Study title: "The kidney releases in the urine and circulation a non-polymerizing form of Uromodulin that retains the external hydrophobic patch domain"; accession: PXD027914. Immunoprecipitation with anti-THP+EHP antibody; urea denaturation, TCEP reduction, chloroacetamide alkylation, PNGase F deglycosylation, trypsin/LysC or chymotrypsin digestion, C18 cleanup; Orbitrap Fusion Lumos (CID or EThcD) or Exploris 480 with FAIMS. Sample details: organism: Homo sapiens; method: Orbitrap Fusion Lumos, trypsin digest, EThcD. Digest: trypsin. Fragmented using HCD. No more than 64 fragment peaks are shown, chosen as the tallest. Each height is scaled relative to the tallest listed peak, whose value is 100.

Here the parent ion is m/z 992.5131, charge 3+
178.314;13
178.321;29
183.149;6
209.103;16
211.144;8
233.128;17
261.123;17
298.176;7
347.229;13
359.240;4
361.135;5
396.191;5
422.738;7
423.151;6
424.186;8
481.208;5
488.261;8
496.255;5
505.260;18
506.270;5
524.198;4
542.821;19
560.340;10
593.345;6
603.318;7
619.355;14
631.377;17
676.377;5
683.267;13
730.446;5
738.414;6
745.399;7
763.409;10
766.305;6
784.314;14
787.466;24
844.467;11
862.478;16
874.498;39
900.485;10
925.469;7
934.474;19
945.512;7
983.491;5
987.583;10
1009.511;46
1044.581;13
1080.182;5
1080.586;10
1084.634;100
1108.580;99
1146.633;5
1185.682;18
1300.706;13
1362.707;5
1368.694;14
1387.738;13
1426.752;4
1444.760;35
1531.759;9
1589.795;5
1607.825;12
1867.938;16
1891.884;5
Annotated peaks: internal PL-CO at 183.149, b2 at 209.103, internal PL at 211.144, internal PY-CO at 233.128, internal PY at 261.123, internal PSI at 298.176, y3 at 347.229, internal GSDT at 361.135, b9-H2O++ at 422.738, internal YGSD at 423.151, internal PYY at 424.186, internal PYYG at 481.208, b5-H2O at 488.261, b10-H2O++ at 496.255, b10++ at 505.260, b5 at 506.270, y11++ at 542.821, y5 at 560.340, y12++ at 593.345, b12++ at 603.318, b6 at 619.355, y6 at 631.377, b7 at 676.377, internal PYYGSD at 683.267, y7 at 730.446, b8-H2O at 745.399, b8 at 763.409, y8 at 787.466, b9-H2O at 844.467, b9 at 862.478, y9 at 874.498, y18-H2O++ at 925.469, y18++ at 934.474, b10-CH4SO at 945.512, y10 at 987.583, b10 at 1009.511, b11-CH4SO at 1044.581, a11 at 1080.586, y11 at 1084.634, b11 at 1108.580, y12 at 1185.682, y13 at 1300.706, b13 at 1368.694, y14 at 1387.738, y15-H2O at 1426.752, y15 at 1444.760, b14 at 1531.759, y16 at 1607.825, y18 at 1867.938, b18 at 1891.884
Likeliest peptide: AHPSILGSVM[+15.9949]VPYYGSDTPLSGVANVTVK
ID confidence: 99%
Molecular formula: C133H211N33O42S
Calculated mass: 2974.5110 Da
Precursor error: +2.2 ppm
Matched intensity: 87%
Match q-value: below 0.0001
Stretches of unproven order: A1-H2, P3-I5, N25-V26, T27-K29